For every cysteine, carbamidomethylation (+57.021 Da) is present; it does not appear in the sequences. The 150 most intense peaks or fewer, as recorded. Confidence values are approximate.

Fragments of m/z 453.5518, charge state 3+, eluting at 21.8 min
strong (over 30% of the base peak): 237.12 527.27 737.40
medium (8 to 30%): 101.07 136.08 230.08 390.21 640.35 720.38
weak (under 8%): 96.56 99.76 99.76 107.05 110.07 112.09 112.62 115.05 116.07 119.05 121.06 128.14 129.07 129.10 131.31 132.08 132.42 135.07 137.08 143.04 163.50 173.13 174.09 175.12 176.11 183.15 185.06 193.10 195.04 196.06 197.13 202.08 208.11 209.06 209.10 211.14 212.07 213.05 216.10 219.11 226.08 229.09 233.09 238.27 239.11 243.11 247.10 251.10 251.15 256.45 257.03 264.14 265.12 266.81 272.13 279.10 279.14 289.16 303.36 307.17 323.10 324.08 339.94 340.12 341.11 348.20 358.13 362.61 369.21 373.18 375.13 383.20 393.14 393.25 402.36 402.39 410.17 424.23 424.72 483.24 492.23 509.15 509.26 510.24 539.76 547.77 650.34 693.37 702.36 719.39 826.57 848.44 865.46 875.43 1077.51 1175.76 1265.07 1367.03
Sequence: TYDNQPIHTNR
Confidence in the match: 99%
Runners-up: none
Monoisotopic mass: 1357.6375 Da | Mass error: -2.9 ppm | Intensity explained: 81% | Bonds covered: 8 of 10 | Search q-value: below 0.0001 | Precursor neutral mass: 1357.634 Da
Identified fragments:
101.07: imm Q
110.07: imm H
112.09: imm R-NH3
136.08: imm Y
137.08: imm Y isotope
175.12: y1
183.15: int. PI-CO
202.08: int. DN-CO
211.14: int. PI
216.10: int. TN
230.08: int. DN
237.12: a2
239.11: int. HT
243.11: int. NQ
251.10: int. YD-CO
251.15: int. IH
264.14: y4^2+
265.12: b2
272.13: y2-NH3
279.10: int. YD
289.16: y2
348.20: int. PIH
358.13: int. DNQ
369.21: y6^2+
373.18: y3-NH3
390.21: y3
393.14: int. YDN
424.23: y7-H2O^2+
424.72: y7-NH3^2+
509.26: y4-H2O
510.24: y4-NH3
527.27: y4
547.77: y9^2+
640.35: y5
719.39: y6-H2O
720.38: y6-NH3
737.40: y6
848.44: y7-NH3
865.46: y7
1077.51: y9-NH3

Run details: Sample origin: Schistosoma mansoni. Recorded for this sample: material: esophageal fragment of adult worm; time: adult, 45 days after mouse infection. For digestion, trypsin was used. Instrument for these spectra: Q Exactive HF.